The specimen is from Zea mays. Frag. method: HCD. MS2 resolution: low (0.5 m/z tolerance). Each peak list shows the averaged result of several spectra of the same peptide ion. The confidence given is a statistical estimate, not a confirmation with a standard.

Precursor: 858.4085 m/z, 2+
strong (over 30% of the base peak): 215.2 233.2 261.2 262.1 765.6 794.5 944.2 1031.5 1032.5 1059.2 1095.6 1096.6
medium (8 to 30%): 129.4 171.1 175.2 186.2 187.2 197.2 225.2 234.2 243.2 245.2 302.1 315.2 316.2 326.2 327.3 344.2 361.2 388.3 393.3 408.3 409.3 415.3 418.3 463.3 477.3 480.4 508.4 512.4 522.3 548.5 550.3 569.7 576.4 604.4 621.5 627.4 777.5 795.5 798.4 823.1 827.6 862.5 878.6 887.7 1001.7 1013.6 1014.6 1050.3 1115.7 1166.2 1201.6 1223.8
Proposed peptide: IFFNVPGM(+15.99)PFSNDSK (0.99)
Modifications: oxidation on M8
Formula: C79H114N18O23S
Bonds covered: 7 of 14
Organism: Zea mays
Order taken from the database: I1-F2, P6-M8, P9-F10, N12-K15
Peak identities: y4 463.3; y5 550.3; y7 794.5; y10 1095.6; y10++ 548.5; b2 261.2; b3 408.3; b4 522.3; b5 621.5; b2-H2O 243.2; b5-NH3 604.4; a2 233.2; y7 iso1 795.5; y10 iso1 1096.6